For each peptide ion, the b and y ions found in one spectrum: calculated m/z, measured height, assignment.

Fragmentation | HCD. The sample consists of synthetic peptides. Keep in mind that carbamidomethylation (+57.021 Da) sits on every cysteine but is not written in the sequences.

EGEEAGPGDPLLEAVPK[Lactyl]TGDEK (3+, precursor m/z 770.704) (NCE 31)
[846.420, 100] [y7] [147.113, 82] [y1] [1052.453, 41] [b11] [423.714, 33] [y7++]
[549.251, 18] [y5] [945.489, 12] [y8] [842.316, 12] [b9] [1365.617, 9] [b14]
[276.155, 8] [y2] [573.215, 8] [b6] [1016.526, 8] [y9] [448.204, 8] [y4]
[516.194, 6] [b5] [1294.580, 5] [b13] [187.071, 5] [b2] [1145.568, 4] [y10]
[1165.537, 4] [b12] [749.368, 3] [y6] [939.369, 3] [b10] [1258.652, 3] [y11]
[869.449, 2] [y16++] [727.289, 2] [b8] [1062.521, 1] [y20++] [573.288, 1] [y10++]
[670.268, 1] [b7]

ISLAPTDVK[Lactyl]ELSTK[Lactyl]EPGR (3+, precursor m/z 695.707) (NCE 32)
[329.193, 100] [y3] [846.432, 78] [y7] [201.123, 65] [b2] [759.400, 39] [y6]
[959.516, 38] [y8] [658.352, 37] [y5] [1088.558, 36] [y9] [385.245, 36] [b4]
[458.236, 36] [y4] [314.207, 23] [b3] [797.440, 23] [b8] [1288.674, 12] [y10]
[175.119, 11] [y1] [480.261, 11] [y8++] [380.203, 10] [y6++] [886.457, 8] [y15++]
[1126.599, 7] [b10] [850.939, 5] [y14++] [698.372, 4] [b7] [329.680, 4] [y5++]
[997.556, 4] [b9] [423.719, 3] [y7++] [232.140, 2] [y2] [499.282, 2] [b9++]
[482.297, 2] [b5] [663.861, 2] [b12++] [1239.683, 1] [b11] [1387.743, 1] [y11]
[583.345, 1] [b6]

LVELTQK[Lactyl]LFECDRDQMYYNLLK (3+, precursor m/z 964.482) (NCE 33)
[213.160, 100] [b2] [147.113, 55] [y1] [342.202, 46] [b3] [260.197, 29] [y2]
[187.144, 28] [y3++] [1458.705, 23] [y11]